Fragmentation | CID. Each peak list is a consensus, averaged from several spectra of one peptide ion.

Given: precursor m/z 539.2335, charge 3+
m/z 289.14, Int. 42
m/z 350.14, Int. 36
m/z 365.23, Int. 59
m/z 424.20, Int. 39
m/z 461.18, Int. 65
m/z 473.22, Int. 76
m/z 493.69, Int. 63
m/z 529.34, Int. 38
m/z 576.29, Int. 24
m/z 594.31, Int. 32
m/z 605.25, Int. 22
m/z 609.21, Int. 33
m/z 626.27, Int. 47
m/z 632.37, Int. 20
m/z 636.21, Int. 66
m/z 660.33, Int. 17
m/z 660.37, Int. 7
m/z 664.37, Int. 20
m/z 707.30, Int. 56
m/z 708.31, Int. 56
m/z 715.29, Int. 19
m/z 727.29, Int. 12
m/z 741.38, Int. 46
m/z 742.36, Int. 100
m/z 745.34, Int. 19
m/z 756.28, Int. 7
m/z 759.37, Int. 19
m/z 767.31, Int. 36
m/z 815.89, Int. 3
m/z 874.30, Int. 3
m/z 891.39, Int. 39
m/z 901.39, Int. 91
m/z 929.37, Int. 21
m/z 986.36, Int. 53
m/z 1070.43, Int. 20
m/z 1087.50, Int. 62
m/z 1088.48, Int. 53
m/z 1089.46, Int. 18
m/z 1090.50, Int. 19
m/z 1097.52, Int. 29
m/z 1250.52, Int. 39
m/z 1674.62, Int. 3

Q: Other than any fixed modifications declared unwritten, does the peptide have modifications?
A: Yes, report carbamidomethylation on C6.

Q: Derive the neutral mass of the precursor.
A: It comes to 1614.679 Da, via (m/z − 1.00728) × 3.

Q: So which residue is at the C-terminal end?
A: Lysine, symbol K.

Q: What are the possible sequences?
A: AMYYWC[Carbamidomethyl]FHYFK
Estimated confidence: 0.99

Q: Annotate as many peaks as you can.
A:
y4-NH3^2 289.14
y4-H2O 576.29
y4 594.31
y9^2 707.30
b5 715.29
y5 741.38
y6 901.39
y7-NH3 1070.43
y7 1087.50
y8 1250.52

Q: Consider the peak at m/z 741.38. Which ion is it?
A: The peak at m/z 741.38 is y5: the last 5 residues (FHYFK), charge 1+.